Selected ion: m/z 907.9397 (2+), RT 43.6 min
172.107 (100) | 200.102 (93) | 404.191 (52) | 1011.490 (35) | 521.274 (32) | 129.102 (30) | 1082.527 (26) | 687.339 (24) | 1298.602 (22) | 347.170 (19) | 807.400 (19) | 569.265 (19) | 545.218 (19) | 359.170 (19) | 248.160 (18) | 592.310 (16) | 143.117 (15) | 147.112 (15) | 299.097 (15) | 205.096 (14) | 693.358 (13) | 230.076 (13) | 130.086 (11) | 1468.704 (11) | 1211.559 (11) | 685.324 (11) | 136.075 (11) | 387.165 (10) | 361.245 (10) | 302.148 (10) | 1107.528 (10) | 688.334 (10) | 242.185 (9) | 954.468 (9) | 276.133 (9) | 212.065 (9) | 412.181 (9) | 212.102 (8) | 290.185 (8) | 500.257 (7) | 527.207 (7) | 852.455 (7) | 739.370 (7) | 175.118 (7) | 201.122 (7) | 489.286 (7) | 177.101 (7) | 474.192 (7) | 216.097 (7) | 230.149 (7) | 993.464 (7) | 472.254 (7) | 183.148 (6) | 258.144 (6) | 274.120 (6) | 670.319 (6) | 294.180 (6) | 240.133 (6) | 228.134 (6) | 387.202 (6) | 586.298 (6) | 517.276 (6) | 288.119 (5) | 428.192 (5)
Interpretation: (cam)-AAFGLSEAGFNTAC(cam)LTK [likely]
Ion assignments:
172.107 (100) a2 | 200.102 (93) b2 | 404.191 (52) b4 | 1011.490 (35) y9 | 521.274 (32) y4 | 129.102 (30) y1-H2O | 1082.527 (26) y10 | 687.339 (24) n/a | 1298.602 (22) y12 | 347.170 (19) b3 | 807.400 (19) y7 | 569.265 (19) n/a | 545.218 (19) n/a | 359.170 (19) n/a | 248.160 (18) y2 | 592.310 (16) y5 | 143.117 (15) n/a | 147.112 (15) y1 | 299.097 (15) n/a | 205.096 (14) internal FG | 693.358 (13) y6 | 230.076 (13) n/a | 130.086 (11) y1-NH3 | 1468.704 (11) y14 | 1211.559 (11) y11 | 685.324 (11) n/a | 136.075 (11) n/a | 387.165 (10) n/a | 361.245 (10) y3 | 302.148 (10) n/a | 1107.528 (10) n/a | 688.334 (10) n/a | 242.185 (9) n/a | 954.468 (9) y8 | 276.133 (9) internal AFG | 212.065 (9) n/a | 412.181 (9) n/a | 212.102 (8) n/a | 290.185 (8) n/a | 500.257 (7) n/a | 527.207 (7) n/a | 852.455 (7) n/a | 739.370 (7) n/a | 175.118 (7) n/a | 201.122 (7) internal LS | 489.286 (7) n/a | 177.101 (7) internal FG-CO | 474.192 (7) n/a | 216.097 (7) internal NT | 230.149 (7) y2-H2O | 993.464 (7) n/a | 472.254 (7) n/a | 183.148 (6) n/a | 258.144 (6) internal GLS | 274.120 (6) internal C(cam)L | 670.319 (6) n/a | 294.180 (6) n/a | 240.133 (6) internal GLS-H2O | 228.134 (6) n/a | 387.202 (6) n/a | 586.298 (6) b6-H2O | 517.276 (6) b5 | 288.119 (5) internal SEA | 428.192 (5) n/a

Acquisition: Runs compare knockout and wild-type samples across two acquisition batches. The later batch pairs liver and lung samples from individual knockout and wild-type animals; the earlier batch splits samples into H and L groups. The sample: genotype: wild type. Proteolytic enzyme: trypsin. Precursors were fragmented using HCD.